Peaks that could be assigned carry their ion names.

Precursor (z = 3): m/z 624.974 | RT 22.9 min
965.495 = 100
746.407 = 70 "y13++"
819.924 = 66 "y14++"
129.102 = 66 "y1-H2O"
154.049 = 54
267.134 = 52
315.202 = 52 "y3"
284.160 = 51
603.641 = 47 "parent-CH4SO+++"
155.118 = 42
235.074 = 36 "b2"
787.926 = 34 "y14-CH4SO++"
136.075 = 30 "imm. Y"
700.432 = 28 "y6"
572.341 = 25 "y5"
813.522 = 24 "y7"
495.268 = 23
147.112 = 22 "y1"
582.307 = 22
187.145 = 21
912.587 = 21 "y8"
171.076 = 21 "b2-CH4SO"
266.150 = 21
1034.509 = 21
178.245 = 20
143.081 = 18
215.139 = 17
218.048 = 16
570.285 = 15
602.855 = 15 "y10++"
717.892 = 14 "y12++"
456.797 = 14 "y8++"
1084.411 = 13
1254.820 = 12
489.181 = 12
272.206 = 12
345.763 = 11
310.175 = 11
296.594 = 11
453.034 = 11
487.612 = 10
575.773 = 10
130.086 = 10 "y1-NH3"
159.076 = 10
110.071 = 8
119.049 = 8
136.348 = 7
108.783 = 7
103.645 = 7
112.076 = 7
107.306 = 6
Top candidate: SM[+15.9949]M[+15.9949]GTEYEVIKKEPAK
Confidence in the match: 0.99
PTMs: oxidation on M2 and oxidation on M3; Formula: C80H133N19O28S2; Stretches of unproven order: S1-M2, T5-E6, Y7-E8, K12-E13, P14-A15

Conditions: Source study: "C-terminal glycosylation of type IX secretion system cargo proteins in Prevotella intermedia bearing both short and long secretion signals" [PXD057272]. Sample species: Prevotella intermedia ATCC 25611 = DSM 20706. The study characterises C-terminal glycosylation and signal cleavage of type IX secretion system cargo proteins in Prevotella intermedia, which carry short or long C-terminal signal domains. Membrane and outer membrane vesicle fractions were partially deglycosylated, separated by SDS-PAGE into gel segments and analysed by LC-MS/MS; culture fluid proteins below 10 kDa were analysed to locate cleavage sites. The sample: strain: ATCC 25611; medium: brain-heart infusion and tryptic soy broth with hemin, vitamin K and cysteine; time: 24 h growth. Proteins were subjected to digestion with trypsin. Acquisition instrument: Orbitrap Fusion Lumos.